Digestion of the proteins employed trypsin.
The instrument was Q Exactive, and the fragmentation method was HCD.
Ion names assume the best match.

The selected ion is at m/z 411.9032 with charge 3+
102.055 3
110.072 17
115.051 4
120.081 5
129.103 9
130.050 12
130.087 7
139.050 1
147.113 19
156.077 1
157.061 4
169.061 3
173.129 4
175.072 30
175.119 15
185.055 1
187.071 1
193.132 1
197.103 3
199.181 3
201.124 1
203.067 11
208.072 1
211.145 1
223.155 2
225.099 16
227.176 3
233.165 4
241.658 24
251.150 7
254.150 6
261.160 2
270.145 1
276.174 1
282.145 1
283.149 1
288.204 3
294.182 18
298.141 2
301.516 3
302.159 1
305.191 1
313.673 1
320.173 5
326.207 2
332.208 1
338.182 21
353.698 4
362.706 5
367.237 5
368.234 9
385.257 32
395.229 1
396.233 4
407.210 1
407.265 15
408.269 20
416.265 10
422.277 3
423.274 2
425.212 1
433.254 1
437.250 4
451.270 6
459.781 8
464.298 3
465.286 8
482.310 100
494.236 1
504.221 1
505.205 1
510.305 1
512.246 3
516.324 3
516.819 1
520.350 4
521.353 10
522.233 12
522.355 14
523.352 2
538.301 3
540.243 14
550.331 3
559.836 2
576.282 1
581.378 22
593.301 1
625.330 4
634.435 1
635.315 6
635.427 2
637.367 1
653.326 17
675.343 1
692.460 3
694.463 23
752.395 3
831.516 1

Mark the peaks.
imm. H: 110.072
internal SL-CO: 173.129
a2: 175.072
y1: 175.119
b2-H2O: 185.055
y3 2+: 193.132
internal SH-CO: 197.103
internal SL: 201.124
b2: 203.067
internal PL: 211.145
internal HL-CO: 223.155
internal SH: 225.099
y4 2+: 241.658
internal HL: 251.150
y2: 288.204
internal VPP: 294.182
b3-H2O: 298.141
internal LSH-H2O: 320.173
internal LSH: 338.182
y3-NH3: 368.234
y3: 385.257
internal LVPP: 407.265
y7 2+: 416.265
internal SLSH: 425.212
internal SHLV: 437.250
y8-NH3 2+: 451.270
y8 2+: 459.781
y4-H2O: 464.298
y4-NH3: 465.286
y4: 482.310
a5: 512.246
y9 2+: 516.324
b5-H2O: 522.233
b5: 540.243
y10 2+: 559.836
y5: 581.378
a6: 625.330
b6-H2O: 635.315
b6: 653.326
y6: 694.463
b7: 752.395
y7: 831.516

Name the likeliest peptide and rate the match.
DSLSHLVPPLR
Match confidence: confident
Alternatives: none found

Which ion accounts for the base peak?
Peak at m/z 482.310, assigned y4: the last 4 residues (PPLR), charge 1+.

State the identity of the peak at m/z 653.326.
m/z 653.326 is identified as b6, representing the first 6 residues (DSLSHL), charge 1+.

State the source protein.
Integrator complex subunit 4 (INTS4, A0A8V0XEA1, Gallus gallus), residues 592 to 602.